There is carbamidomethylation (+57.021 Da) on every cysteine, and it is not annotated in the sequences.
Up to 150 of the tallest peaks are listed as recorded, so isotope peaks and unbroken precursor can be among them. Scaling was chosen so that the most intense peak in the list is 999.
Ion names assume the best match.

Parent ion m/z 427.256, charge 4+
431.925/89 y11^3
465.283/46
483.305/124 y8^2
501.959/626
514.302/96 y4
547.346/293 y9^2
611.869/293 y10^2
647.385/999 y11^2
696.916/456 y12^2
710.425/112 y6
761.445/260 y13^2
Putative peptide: AIEVAEKVRPVPEIR - high
Chemical formula: C76H132N22O22
Theoretical neutral mass: 1704.9887 Da
Order not shown by the fragments: A1-I2, V8-R9, P10-V11, P12-R15

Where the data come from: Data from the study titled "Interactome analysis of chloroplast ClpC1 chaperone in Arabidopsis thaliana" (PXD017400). The material is from Arabidopsis thaliana. Conditions of this sample: material: rosette leaf, StrepTactin affinity eluate. Proteolytic enzyme: trypsin. Recorded on Q Exactive.